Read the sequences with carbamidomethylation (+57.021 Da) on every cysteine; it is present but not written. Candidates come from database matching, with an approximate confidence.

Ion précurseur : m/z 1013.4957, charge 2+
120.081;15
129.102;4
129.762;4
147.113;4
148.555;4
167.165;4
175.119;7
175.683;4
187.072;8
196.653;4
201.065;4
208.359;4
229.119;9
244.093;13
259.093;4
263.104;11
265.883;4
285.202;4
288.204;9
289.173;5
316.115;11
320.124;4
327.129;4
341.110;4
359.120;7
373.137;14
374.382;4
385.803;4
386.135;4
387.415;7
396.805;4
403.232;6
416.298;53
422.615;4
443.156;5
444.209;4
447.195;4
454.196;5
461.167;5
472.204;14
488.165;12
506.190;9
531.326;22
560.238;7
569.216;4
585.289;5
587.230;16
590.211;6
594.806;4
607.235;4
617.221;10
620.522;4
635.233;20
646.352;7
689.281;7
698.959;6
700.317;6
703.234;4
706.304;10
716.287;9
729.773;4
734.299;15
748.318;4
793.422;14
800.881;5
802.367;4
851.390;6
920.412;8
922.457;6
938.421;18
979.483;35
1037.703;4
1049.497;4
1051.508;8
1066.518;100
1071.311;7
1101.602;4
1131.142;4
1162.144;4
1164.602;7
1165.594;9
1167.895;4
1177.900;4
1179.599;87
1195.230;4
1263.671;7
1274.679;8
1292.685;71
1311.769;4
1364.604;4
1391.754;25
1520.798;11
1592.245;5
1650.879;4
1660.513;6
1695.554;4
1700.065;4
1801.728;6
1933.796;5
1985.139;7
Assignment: FDGGEEVLISGEFN(+0.98)DLRK (confident)
Modified residues: deamidation on N14
Chemical formula: C89H136N22O32
Calculated mass: 2024.9691 Da
Taxon: Homo sapiens
Order taken from the database: F1-D2, G4-E5, L16-R17
Interpreted peaks:
| m/z | ion |
|---|---|
| 147.113 | y1 |
| 416.298 | y3 |
| 531.326 | y4 |
| 646.352 | y5 |
| 793.422 | y6 |
| 922.457 | y7 |
| 979.483 | y8 |
| 1066.518 | y9 |
| 1179.599 | y10 |
| 1292.685 | y11 |
| 1391.754 | y12 |
| 1520.798 | y13 |
| 263.104 | b2 |
| 320.124 | b3 |
| 506.190 | b5 |
| 635.233 | b6 |
| 734.299 | b7 |
| 129.102 | y1-H2O |
| 285.202 | y2-H2O |
| 1049.497 | y9-NH3 |
| 1274.679 | y11-H2O |
| 617.221 | b6-H2O |
| 716.287 | b7-H2O |
| 607.235 | a6 |
| 706.304 | a7 |
| 187.072 | internal GE |
| 229.119 | internal EV |
| 244.093 | internal GGE |
| 259.093 | internal EE |
| 316.115 | internal GEE |
| 359.120 | internal DGGE |
| 373.137 | internal GGEE |
| 120.081 | immonium F |

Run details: Sample source (organism): Homo sapiens. Conditions of this sample: clinical group: histologically normal; time: adult; material: heart; extract: basic reversed-phase peptide fractionation; method: basic reversed-phase fractionation, LTQ Orbitrap Elite; fraction: 17. Enzymatic digestion was performed using trypsin. Precursors were fragmented using HCD.